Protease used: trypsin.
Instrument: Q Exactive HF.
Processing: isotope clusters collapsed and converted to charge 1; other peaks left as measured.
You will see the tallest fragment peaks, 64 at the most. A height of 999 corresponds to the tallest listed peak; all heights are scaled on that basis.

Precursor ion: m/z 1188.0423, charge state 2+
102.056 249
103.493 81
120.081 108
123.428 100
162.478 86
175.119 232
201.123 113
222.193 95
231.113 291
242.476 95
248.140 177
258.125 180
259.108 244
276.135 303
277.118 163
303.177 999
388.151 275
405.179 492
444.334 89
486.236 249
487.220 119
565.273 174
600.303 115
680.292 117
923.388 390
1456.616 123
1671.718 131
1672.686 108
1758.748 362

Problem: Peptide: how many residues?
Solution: The peptide has 21 residues.

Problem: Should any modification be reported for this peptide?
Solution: The answer is no.

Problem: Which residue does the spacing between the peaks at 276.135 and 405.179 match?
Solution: gap=129.044; residue=glutamate (E); residue mass=129.043

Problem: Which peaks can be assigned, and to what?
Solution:
* 102.056 = imm(E)
* 120.081 = imm(F)
* 175.119 = y1
* 201.123 = internal LS
* 248.140 = a2
* 258.125 = b2-18
* 259.108 = b2-17
* 276.135 = b2
* 277.118 = internal FE
* 303.177 = y2
* 388.151 = b3-17
* 405.179 = b3
* 486.236 = b4-18
* 487.220 = b4-17
* 565.273 = y4
* 600.303 = b5-17
* 680.292 = y5
* 923.388 = y8
* 1456.616 = y13
* 1671.718 = y15
* 1758.748 = y16

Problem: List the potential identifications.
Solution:
1. QFEVLSTNGDTFLGGEDFDQR, 0.99

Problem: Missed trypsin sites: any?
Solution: There are none.

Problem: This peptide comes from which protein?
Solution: Chaperone protein DnaK (dnaK, Q0K757), residues 216 to 236.

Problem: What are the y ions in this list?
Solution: y1, y2, y4, y5, y8, y13, y15 and y16.

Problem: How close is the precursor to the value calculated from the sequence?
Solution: The error is -0.5 ppm relative to the theoretical m/z of 1188.0429.